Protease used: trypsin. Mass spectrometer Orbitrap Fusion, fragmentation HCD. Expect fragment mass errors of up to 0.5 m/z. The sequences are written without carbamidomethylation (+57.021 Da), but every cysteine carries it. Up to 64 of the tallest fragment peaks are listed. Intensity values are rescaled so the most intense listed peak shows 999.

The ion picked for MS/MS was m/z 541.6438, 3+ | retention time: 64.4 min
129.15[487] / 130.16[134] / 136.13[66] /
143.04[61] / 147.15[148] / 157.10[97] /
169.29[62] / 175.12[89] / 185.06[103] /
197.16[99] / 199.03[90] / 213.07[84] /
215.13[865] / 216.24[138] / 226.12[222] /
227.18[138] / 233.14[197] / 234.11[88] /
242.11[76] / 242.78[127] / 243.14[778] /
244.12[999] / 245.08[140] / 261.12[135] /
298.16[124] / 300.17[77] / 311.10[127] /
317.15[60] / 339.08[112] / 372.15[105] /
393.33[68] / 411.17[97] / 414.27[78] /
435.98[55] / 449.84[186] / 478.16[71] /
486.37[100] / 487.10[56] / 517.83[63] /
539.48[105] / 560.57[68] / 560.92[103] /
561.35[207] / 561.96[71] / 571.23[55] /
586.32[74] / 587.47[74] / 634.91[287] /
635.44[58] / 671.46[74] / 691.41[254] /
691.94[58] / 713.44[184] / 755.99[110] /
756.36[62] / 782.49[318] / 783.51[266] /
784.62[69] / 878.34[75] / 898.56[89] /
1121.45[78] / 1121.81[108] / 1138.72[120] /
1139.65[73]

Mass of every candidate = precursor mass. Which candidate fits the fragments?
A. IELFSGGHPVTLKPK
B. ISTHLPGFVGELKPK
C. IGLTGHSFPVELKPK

Answer: A

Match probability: 0.99
Peak annotations: 244.12 (y2), 215.13 (a2), 243.14 (b2), 129.15 (y1-H2O), 782.49 (y7), 226.12 (y2-H2O or b2-NH3), 147.15 (y1), 1138.72 (b11), 372.15 (y3), 560.92 (y11++ or b11-H2O++), 586.32 (y5), 1139.65 (b11 iso1)